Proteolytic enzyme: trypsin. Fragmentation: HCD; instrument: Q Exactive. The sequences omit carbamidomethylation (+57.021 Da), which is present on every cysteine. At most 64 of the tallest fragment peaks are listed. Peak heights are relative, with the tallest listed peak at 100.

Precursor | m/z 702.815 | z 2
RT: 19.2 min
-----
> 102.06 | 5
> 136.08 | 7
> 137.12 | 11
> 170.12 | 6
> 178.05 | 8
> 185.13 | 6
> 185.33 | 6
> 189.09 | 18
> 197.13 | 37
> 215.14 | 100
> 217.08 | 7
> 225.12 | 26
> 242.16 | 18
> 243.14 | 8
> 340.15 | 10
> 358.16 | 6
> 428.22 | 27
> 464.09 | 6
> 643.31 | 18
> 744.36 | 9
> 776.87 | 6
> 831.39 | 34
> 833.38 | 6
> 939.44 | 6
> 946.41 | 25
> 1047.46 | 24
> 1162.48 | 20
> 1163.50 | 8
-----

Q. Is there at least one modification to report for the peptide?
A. Yes. Modification list: a heavy SILAC label on K13.

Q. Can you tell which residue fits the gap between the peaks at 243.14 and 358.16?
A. For a gap of 115.02, the match is aspartate (D), with residue mass 115.03.

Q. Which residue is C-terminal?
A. Lysine [K].

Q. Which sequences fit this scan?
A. EIDTDSTSQGESK(+8)
Certainty: 99%

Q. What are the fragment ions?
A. 242.16 (y2); 428.22 (y4); 643.31 (y6); 744.36 (y7); 831.39 (y8); 946.41 (y9); 1047.46 (y10); 1162.48 (y11); 243.14 (b2); 358.16 (b3); 137.12 (y1-H2O); 225.12 (b2-H2O); 340.15 (b3-H2O); 102.06 (a1); 215.14 (a2); 189.09 (internal ST); 217.08 (internal DT)

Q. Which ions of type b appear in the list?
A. b2 and b3.